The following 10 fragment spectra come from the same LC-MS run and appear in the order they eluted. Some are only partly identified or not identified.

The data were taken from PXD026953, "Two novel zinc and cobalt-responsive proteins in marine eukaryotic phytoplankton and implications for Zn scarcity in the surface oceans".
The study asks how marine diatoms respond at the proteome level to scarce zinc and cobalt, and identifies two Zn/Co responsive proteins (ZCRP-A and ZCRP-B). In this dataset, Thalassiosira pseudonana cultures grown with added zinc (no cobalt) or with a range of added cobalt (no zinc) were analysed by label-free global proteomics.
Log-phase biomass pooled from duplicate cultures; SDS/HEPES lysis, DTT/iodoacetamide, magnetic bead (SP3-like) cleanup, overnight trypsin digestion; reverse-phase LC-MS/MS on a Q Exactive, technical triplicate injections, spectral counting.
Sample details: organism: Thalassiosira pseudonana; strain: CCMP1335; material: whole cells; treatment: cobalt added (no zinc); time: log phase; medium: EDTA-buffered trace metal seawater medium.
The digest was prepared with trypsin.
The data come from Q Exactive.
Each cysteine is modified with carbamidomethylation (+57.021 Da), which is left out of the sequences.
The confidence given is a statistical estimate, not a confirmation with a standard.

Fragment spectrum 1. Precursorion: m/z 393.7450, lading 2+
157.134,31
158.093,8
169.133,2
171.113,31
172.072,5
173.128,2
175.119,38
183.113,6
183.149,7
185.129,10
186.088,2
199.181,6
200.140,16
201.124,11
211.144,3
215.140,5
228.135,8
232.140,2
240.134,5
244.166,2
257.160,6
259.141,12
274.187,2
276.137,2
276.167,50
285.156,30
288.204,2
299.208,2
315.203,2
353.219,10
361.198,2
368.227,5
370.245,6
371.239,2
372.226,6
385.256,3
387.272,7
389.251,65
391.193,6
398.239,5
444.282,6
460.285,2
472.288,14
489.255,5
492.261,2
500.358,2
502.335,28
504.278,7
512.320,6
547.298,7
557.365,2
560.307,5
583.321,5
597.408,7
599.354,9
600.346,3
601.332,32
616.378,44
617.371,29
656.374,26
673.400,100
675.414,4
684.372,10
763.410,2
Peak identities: y1 +R = 175.119 | y2 +T = 276.167 | y3 +I = 389.251 | y4 +I = 502.335 | y5 +N = 616.378 | y6 +G = 673.400 | b2 +LG = 171.113 | b3 +N = 285.156 | b4 +I = 398.239 | y1-17 = 158.093 | y2-17 = 259.141 | y3-18 = 371.239 | y3-17 = 372.226 | y5-17 = 599.354 | y6-17 = 656.374 | a3 = 257.160 | a4 = 370.245 | int GN = 172.072 | int NI-28 = 200.140 | int IT = 215.140 | int NI = 228.135
Assignment: LGNIITR (99%)

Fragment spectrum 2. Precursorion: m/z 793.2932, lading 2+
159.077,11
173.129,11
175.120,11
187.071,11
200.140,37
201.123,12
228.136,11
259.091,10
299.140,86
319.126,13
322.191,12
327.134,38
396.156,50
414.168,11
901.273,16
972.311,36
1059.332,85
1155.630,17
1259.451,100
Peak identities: y8 = 901.273 | y9 +A = 972.311 | y10 +S = 1059.332 | y12 +SI = 1259.451 | b2 +YY = 327.134 | b3 +S = 414.168 | y2-18 = 259.091 | b3-18 = 396.156 | a2 = 299.140 | int SA = 159.077 | int SI-28 = 173.129 | int DA = 187.071 | int SI = 201.123
Assignment: YYSISAGDDEDAEE, carrying a sodium ion in place of a proton (+21.982 Da) at an undetermined site (40%)

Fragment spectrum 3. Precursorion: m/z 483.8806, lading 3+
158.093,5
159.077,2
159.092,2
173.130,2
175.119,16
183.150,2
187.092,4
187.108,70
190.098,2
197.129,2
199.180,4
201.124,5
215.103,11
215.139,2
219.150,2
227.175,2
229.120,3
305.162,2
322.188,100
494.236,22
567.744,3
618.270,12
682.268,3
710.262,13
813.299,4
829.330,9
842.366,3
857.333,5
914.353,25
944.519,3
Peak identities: y1 +R = 175.119 | y2 +F = 322.188 | y4 +GD = 494.236 | y10^2 = 567.744 | y11^2 +T = 618.270 | b2 +DV = 215.103 | b7 = 710.262 | b8 +F = 857.333 | y1-17 = 158.093 | y2-17 = 305.162 | a2 = 187.108 | a7 = 682.268 | a8 = 829.330 | int TG = 159.077 | int VT-28 = 173.130 | int VT = 201.124
Assignment: DVTGEGEFVGDFR, carrying a sodium ion in place of a proton (+21.982 Da) at an undetermined site (90%)

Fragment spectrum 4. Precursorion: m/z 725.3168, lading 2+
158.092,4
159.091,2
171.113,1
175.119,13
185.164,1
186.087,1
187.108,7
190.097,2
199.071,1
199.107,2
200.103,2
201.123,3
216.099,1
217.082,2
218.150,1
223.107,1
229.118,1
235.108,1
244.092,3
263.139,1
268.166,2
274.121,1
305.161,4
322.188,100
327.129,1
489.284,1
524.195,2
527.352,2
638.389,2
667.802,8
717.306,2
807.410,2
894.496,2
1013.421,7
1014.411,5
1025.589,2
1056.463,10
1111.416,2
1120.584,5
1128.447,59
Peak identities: nothing assigned
Assignment: no reliable match

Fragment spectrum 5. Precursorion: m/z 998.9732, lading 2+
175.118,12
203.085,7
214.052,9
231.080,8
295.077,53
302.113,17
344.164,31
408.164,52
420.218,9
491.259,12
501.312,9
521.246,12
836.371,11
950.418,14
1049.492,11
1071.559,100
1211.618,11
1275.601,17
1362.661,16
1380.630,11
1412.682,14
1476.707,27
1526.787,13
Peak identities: y1 +R = 175.118 | y4 +INV = 501.312 | y9 = 1071.559 | y11 +GM[Oxidation] = 1275.601 | y12 +S = 1362.661 | y13 +N = 1476.707 | b2 +M[Dioxidation]M = 295.077 | b3 +I = 408.164 | b4 +L = 521.246 | y11-64 = 1211.618
Assignment: M[Dioxidation]MILNSGM[Oxidation]PPFNDINVR (50%); alternatively MM[Dioxidation]ILNSGM[Oxidation]PPFNDINVR (40%)
Positional isomers that this scan does not fully resolve.

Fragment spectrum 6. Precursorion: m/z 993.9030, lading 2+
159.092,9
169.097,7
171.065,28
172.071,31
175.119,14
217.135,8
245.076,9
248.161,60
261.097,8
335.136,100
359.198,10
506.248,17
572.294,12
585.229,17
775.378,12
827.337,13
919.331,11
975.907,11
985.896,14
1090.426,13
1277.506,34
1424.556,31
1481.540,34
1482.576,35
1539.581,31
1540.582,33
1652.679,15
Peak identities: y2 +TK = 248.161 | y4 +EE = 506.248 | y10 = 1277.506 | y11 +F = 1424.556 | y12 +D = 1539.581 | y13 +I = 1652.679 | b2 +NG = 172.071 | b3 +Y = 335.136 | b9 = 1090.426 | b12 +EFD = 1481.540 | y3-18 = 359.198 | int DE = 245.076 | Imm-W = 159.092 | y12 isotope = 1540.582
Assignment: NGYIDFGWDEFDEETK plus a sodium ion in place of a proton (+21.982 Da), site not determined (90%)

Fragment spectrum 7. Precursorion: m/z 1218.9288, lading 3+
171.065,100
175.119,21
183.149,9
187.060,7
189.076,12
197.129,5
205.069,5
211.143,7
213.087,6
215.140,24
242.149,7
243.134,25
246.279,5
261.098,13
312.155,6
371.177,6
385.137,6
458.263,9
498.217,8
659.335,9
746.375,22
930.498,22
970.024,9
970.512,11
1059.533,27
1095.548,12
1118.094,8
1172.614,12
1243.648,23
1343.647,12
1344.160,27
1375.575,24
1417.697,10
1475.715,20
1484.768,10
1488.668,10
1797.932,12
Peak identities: y4 = 458.263 | y6 +SN = 659.335 | y7 +S = 746.375 | y9 +AL = 930.498 | y10 +E = 1059.533 | y11 +I = 1172.614 | y12 +A = 1243.648 | y14 +LQ = 1484.768 | y26^2 = 1343.647 | b2 +EL = 243.134 | b12 = 1375.575 | b13 +I = 1488.668 | a2 = 215.140 | int IP-28 = 183.149 | int IP = 211.143 | int PD = 213.087 | int LQ = 242.149 | int PDV = 312.155 | int PIC = 371.177 | y26^2 isotope = 1344.160
Assignment: ELLSTYDFPGDDIPICPGSALQAIEALSSNPDVK, carrying a sodium ion in place of a proton (+21.982 Da) at an undetermined site (40%)

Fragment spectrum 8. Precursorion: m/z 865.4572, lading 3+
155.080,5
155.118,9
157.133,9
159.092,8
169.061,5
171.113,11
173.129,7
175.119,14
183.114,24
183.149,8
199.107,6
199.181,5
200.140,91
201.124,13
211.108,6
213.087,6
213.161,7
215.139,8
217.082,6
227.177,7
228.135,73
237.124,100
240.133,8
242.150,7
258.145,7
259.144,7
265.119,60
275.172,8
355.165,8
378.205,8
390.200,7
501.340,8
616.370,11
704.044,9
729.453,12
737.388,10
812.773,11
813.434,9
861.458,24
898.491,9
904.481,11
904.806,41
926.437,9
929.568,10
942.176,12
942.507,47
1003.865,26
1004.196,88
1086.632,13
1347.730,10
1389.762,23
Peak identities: y2 +QK = 275.172 | y4 +IL = 501.340 | y5 +D = 616.370 | y6 +L = 729.453 | y8 +TV = 929.568 | b2 +TY = 265.119 | b3 +L = 378.205 | y2-17 = 258.145 | a2 = 237.124
Assignment: TYLADYDKLYGPTYTVLDILQK picked at isotope +1 (90%)

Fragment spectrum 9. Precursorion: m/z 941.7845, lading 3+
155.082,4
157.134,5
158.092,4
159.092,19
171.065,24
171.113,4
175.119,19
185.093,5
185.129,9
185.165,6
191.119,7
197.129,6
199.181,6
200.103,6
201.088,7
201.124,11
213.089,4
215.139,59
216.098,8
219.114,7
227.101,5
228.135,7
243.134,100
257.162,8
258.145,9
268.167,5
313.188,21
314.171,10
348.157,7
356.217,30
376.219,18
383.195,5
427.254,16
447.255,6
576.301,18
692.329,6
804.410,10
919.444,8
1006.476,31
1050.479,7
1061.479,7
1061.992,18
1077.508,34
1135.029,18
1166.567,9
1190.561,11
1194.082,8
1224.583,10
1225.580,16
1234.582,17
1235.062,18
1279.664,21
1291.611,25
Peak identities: y3 +TQK = 376.219 | y4 +A = 447.255 | y5 +E = 576.301 | y7 +LD = 804.410 | y8 +D = 919.444 | y9 +S = 1006.476 | y10 +A = 1077.508 | y11 +F = 1224.583 | y19^2 = 1061.479 | y20^2 +F = 1135.029 | y22^2 +AQ = 1234.582 | b2 +LE = 243.134 | b3 +L = 356.217 | b4 +A = 427.254 | b10 = 1166.567 | y2-18 = 257.162 | y2-17 = 258.145 | y22-18^2 = 1225.580 | a2 = 215.139 | int LA-28 = 157.134 | int LA = 185.129 | int FA-28 = 191.119 | int AQ = 200.103 | int EA = 201.088 | int SQ = 216.098 | int FA = 219.114 | int LAQ = 313.188 | int ELA = 314.171 | int EAF = 348.157
Assignment: LELAQFAELEAFSQFASDLDEATQK + a sodium ion in place of a proton (+21.982 Da) (site open) (90%)

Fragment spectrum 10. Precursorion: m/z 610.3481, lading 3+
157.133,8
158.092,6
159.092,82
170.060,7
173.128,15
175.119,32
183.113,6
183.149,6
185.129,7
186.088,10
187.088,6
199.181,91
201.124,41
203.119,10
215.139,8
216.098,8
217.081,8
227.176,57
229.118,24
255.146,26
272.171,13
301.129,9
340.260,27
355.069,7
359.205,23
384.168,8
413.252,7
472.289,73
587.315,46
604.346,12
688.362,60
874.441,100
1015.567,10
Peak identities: y1 +R = 175.119 | y2 +P = 272.171 | y3 +S = 359.205 | y4 +I = 472.289 | y5 +D = 587.315 | y6 +T = 688.362 | y7 +W = 874.441 | b2 +II = 227.176 | b3 +L = 340.260 | y1-17 = 158.092 | y2-17 = 255.146 | a2 = 199.181 | int TV-28 = 173.128 | int TV-18 = 183.113 | int TV = 201.124 | int NT = 216.098 | int TD = 217.081 | int DI = 229.118 | int WN = 301.129 | int LLW = 413.252 | Imm-W = 159.092
Assignment: IILLWNTVWTDISPR picked at isotope +2 (98%)